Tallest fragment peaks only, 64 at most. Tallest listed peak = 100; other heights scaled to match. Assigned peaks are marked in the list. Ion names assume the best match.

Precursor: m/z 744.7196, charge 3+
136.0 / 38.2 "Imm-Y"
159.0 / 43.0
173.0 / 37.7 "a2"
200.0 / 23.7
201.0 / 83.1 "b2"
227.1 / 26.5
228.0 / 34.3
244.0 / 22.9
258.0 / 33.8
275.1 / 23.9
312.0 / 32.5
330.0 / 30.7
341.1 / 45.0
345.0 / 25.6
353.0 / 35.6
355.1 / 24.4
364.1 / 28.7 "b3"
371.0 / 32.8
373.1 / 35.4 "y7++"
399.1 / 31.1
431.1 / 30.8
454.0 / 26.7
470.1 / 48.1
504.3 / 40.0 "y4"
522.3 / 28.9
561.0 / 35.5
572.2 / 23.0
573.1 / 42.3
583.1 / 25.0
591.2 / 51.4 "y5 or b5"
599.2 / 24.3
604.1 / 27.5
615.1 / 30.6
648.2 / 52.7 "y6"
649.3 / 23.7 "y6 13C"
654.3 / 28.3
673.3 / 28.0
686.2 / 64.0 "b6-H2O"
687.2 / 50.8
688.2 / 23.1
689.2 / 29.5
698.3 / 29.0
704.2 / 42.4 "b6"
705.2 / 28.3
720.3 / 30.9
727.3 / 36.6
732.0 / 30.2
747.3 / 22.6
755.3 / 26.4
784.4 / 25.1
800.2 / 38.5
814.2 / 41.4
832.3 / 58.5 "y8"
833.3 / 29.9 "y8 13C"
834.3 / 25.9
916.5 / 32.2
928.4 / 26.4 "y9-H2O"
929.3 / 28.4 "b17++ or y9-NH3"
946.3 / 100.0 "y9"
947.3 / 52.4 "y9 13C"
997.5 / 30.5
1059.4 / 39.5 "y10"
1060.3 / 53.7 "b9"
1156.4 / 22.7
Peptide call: EAYINLIDQLLNSPGSEVEK
Probability correct: 0.99
Modified residues: none; Molecular formula: C98H158N24O35; Calculated monoisotopic mass: 2231.1321 Da; Error: +2.2 ppm; Taxon: Trichodesmium erythraeum; Stretches of unproven order: E1-A2, I4-L6, I7-Q9, G15-S16, E17-K20

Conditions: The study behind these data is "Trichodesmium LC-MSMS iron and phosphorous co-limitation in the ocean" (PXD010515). Origin (species): Trichodesmium erythraeum IMS101. Sample conditions: strain: IMS101. Enzyme: trypsin. The instrument in this experiment was Orbitrap Fusion. Fragment tolerance: 0.5 m/z.